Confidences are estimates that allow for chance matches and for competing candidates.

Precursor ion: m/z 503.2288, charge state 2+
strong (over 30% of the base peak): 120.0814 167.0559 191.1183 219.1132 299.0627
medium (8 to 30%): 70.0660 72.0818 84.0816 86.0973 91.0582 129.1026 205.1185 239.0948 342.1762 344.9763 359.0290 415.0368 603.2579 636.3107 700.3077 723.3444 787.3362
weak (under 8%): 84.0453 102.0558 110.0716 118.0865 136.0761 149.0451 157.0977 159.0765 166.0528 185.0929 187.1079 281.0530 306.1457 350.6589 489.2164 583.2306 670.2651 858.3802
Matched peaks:
ion	m/z
y1	118.0865
y2	205.1185
y3	342.1762
y4	489.2164
y5	603.2579
y6	700.3077
y6²⁺	350.6589
y7	787.3362
y8	858.3802
b2	219.1132
b3	306.1457
y2-H2O	187.1079
y6-CH4SO	636.3107
y7-CH4SO	723.3444
a2	191.1183
internal-SP-CO	157.0977
internal-AS	159.0765
internal-SP	185.0929
internal-PNM(+15.99)HS	583.2306
immonium P	70.0660
immonium V	72.0818
immonium H	110.0716
immonium F	120.0814
Leading candidate: FASPNM(+15.99)HSV 99%
Modified residues: oxidation on M6
Calculated mass: 1004.4386 Da
Error: +4.5 ppm
Matched intensity: 61%
Cleavages seen: 8 of 8
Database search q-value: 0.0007
Species: Homo sapiens
Measured neutral mass: 1004.443 Da

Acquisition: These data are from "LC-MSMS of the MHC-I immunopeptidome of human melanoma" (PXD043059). The material is from Homo sapiens. Experimental condition: extract: MHC class I immunoprecipitated peptides. Note that the peptides were measured with no protease digestion. Recorded on orbitrap.